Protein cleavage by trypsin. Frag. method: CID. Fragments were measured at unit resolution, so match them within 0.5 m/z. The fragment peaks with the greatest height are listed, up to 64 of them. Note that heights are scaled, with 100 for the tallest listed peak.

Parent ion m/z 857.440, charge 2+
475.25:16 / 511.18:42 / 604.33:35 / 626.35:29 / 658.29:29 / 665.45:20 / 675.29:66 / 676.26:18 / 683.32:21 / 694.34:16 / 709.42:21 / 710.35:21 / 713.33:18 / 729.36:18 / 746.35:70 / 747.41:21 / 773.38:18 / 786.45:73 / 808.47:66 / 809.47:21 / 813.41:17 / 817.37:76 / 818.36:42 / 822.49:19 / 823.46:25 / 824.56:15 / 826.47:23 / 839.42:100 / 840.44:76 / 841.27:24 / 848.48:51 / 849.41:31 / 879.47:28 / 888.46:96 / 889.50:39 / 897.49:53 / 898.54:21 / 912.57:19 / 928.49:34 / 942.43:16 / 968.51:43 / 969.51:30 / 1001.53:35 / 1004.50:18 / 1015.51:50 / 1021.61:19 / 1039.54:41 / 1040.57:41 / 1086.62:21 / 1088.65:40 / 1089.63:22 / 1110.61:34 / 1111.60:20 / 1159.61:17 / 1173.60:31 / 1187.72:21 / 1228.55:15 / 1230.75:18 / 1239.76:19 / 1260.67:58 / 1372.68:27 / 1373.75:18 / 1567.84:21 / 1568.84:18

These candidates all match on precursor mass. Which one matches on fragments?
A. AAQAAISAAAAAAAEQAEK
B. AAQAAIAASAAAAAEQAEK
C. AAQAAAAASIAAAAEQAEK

AAQAAAAASIAAAAEQAEK, labeled C. Matched ions (b and y): 15 for A, 15 for B and 21 for C.

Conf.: 0.99
Matched peaks: 475.25 [y4+]; 604.33 [y5+ +E]; 675.29 [y6+ +A]; 746.35 [y7+ +A]; 817.37 [y8+ +A]; 888.46 [y9+ +A]; 1001.53 [y10+ +I]; 1088.65 [y11+ +S]; 1159.61 [y12+ +A]; 1230.75 [y13+ +A]; 1372.68 [y15+ +AA]; 786.45 [y17++ +QA]; 626.35 [b8+]; 713.33 [b9+ +S]; 826.47 [b10+ +I]; 897.49 [b11+ +A]; 968.51 [b12+ +A]; 1039.54 [b13+ +A]; 1110.61 [b14+ +A]; 1239.76 [b15+ +E]; 1567.84 [b18+ +QAE]; 658.29 [y6-NH3+]; 729.36 [y7-NH3+]; 808.47 [b10-H2O+]; 879.47 [b11-H2O+]; 1021.61 [b13-H2O+]; 848.48 [precursor-H2O++]; 676.26 [y6+ isotope]; 747.41 [y7+ isotope]; 809.47 [b10-H2O+ isotope]; 818.36 [y8+ isotope]; 889.50 [y9+ isotope]; 898.54 [b11+ isotope]; 969.51 [b12+ isotope]; 1089.63 [y11+ isotope]; 1111.60 [b14+ isotope]; 1373.75 [y15+ isotope]; 1568.84 [b18+ isotope]